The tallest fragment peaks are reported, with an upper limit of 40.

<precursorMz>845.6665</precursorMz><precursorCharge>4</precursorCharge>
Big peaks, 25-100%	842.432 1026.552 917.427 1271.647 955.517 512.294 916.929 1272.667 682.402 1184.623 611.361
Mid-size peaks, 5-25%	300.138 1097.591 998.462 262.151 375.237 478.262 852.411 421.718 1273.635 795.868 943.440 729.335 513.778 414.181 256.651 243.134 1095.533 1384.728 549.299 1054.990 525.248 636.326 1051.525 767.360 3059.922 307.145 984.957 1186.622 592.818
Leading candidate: PMANSLDAVSDRDFALEYLSSAAIC(+57.02)AVHLSR
Conf.: 90%
Molecular formula: C145H231N41O48S2; Explained intensity: 86%; Bonds covered: 17 of 30
Marked peaks: y2 (262.151) | y3 (375.237) | y4 (512.294) | y4 2+ (256.651) | y5 (611.361) | y6 (682.402) | y7 (842.432) | y7 2+ (421.718) | y8 (955.517) | y8 2+ (478.262) | y9 (1026.552) | y9 2+ (513.778) | y10 (1097.591) | y10 2+ (549.299) | y11 (1184.623) | y11 2+ (592.818) | y12 (1271.647) | y12 2+ (636.326) | y13 (1384.728) | b3 (300.138) | b4 (414.181) | b15 2+ (795.868) | b16 2+ (852.411) | b17 2+ (916.929) | b18 2+ (998.462) | int. LE (243.134) | b17 2+ 13C (917.427)

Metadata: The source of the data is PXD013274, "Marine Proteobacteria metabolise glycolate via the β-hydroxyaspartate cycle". Taxon: Paracoccus denitrificans PD1222. Sample details: strain: PD1222; material: cells; time: mid-exponential phase; extract: SDS lysate, tryptic peptides (SP3). The digestion used trypsin. Measured on Q Exactive.